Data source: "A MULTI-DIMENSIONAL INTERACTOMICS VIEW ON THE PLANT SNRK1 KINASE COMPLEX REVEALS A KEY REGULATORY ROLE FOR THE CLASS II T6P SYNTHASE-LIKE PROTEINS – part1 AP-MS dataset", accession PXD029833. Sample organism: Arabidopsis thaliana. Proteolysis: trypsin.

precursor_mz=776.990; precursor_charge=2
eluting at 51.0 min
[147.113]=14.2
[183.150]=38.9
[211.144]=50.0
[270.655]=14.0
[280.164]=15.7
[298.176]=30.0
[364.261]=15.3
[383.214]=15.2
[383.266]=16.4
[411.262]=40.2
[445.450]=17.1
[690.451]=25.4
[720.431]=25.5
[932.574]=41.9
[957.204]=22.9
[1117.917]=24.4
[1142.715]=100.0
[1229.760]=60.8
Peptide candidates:
1. IPLSPILEGFIILK | 90%
Chemical formula: C77H129N15O18
Calculated mass: 1551.9640 Da
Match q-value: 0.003
From protein: 26S proteasome non-ATPase regulatory subunit 2 homolog A (RPN1A, Q9SIV2)
Precursor neutral mass: 1551.965 Da
Termini: one end was not made by the enzyme
Assignments:
147.113 y1+
690.451 y6+
932.574 y8+
1142.715 y10+
1229.760 y11+
211.144 b2+
411.262 b4+
183.150 a2+
383.266 a4+
280.164 PLS-H2O internal
298.176 PLS internal